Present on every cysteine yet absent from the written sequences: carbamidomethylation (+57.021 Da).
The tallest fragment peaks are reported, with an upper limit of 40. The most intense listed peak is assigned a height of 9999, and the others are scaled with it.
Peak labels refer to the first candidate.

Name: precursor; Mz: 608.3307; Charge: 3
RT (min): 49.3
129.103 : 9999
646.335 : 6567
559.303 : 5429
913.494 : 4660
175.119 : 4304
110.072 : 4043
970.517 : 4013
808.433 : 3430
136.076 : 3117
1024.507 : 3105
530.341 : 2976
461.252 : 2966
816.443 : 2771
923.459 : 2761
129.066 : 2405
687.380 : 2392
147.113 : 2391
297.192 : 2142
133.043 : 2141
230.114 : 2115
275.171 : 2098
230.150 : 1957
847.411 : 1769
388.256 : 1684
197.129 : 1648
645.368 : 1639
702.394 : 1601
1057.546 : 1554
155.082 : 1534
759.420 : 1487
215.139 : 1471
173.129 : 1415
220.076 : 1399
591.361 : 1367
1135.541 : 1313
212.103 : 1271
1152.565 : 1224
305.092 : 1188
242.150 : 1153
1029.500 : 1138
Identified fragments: Imm-Y at 136.08; y1+ at 175.12; b2+ at 230.15; y4+ at 530.34; y5+ at 645.37; y6+ at 808.43; y7+ at 923.46; y8+ at 1024.51; y9-NH3+ at 1135.54; y9+ at 1152.57
Top hit: TKVTQLQTDYDNLKR
Confidence: 0.99
Molecular formula: C78H131N23O27; Calculated mass: 1821.9585 Da; Precursor error: +6.5 ppm; Backbone bonds with an ion: 8 of 14; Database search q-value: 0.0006; Taxon: Mus musculus; Order not shown by the fragments: T1-K2, V3-L6, N12-K14
Looks chimeric with: CSGPGLSPGMVR (2+, m/z 609.29): b3+ at 305.09; y5+ at 559.30; y6+ at 646.34; y7+ at 759.42; y8+ at 816.44; y9+ at 913.49; y10+ at 970.52; y11+ at 1057.55

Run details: Species: Mus musculus. The sample: strain: C57BL/6J; material: isolated lung alveolar type 2 cells; genotype: wild type (WT/CreERT). The proteins had been digested by trypsin. Instrument used: Q Exactive HF. Fragmentation used: HCD.